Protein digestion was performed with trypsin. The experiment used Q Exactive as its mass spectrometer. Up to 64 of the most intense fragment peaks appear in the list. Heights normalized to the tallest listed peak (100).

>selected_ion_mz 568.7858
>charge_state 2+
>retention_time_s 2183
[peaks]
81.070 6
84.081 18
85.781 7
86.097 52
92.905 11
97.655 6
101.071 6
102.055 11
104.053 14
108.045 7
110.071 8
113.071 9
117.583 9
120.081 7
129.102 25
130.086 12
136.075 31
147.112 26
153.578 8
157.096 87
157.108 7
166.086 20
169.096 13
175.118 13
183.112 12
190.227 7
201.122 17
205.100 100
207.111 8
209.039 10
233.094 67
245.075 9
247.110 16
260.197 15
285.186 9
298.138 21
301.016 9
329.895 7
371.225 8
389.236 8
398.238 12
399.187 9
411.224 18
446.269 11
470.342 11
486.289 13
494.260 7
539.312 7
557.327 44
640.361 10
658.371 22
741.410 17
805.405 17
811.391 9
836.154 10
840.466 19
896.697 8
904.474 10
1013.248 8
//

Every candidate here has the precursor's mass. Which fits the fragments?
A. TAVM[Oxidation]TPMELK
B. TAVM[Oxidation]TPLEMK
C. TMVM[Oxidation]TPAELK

Option C, TMVM[Oxidation]TPAELK.

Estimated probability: 99%
Fragment assignments: y1 = 147.112; y2 = 260.197; y3 = 389.236; y5 = 557.327; y6 = 658.371; y7 = 805.405; y8 = 904.474; b2 = 233.094; y1-H2O = 129.102; y1-NH3 = 130.086; y3-H2O = 371.225; y5-H2O = 539.312; y6-H2O = 640.361; y7-CH4SO = 741.410; a2 = 205.100; int(PA) = 169.096; int(VM[Oxidation]) = 247.110; int(PAE) = 298.138; int(TPAE) = 399.187; K-NH3 immonium = 84.081; L/I immonium = 86.097; E immonium = 102.055; M immonium = 104.053